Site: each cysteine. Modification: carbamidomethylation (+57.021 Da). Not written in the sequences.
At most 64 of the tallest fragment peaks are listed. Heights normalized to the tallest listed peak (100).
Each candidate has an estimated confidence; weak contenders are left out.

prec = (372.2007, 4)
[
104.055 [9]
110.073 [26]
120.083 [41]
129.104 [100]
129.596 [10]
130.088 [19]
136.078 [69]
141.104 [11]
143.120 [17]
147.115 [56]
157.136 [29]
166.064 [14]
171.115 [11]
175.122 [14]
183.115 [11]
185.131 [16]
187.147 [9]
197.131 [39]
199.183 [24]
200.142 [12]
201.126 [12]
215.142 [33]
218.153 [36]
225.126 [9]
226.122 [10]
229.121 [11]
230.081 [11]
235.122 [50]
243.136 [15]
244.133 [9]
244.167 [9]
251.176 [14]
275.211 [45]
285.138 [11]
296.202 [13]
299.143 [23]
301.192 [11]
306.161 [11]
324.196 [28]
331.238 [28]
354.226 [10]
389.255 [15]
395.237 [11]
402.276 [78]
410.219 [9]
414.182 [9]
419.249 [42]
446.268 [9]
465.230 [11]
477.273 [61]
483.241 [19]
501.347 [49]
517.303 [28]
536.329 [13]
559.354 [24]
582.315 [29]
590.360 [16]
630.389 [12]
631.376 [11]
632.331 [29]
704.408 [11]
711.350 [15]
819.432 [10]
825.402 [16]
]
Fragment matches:
147.115 y1
275.211 y2
477.273 y4
590.360 y5
704.408 y6
819.432 y7
410.219 y7++
306.161 b3
129.104 y1-H2O
130.088 y1-NH3
129.596 y2-NH3++
582.315 y10-NH3++
141.104 a2
483.241 int PHFT
110.073 Imm-H
120.083 Imm-F
Leading candidate: APHFTLN[Deamidated]NLSDKK, 85%; APHFTLNN[Deamidated]LSDKK, 15%
The peaks do not settle the modification site.
Modifications: deamidation on N7 | Chemical formula: C66H104N18O21 | Mass error: +7.6 ppm | Share of listed intensity explained: 32% | Protein match: Thiol peroxidase (tpx, A0AAW9K8T2) | Position in protein: 23-35 | Taxon: Carnobacterium maltaromaticum | Measured neutral mass: 1484.774 Da

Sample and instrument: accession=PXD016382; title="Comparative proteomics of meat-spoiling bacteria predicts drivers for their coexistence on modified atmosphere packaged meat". The sample: material: bacterial cells; medium: meat simulation medium; time: exponential growth phase. The digestion used trypsin. Which instrument and fragmentation? Q Exactive HF-X and HCD.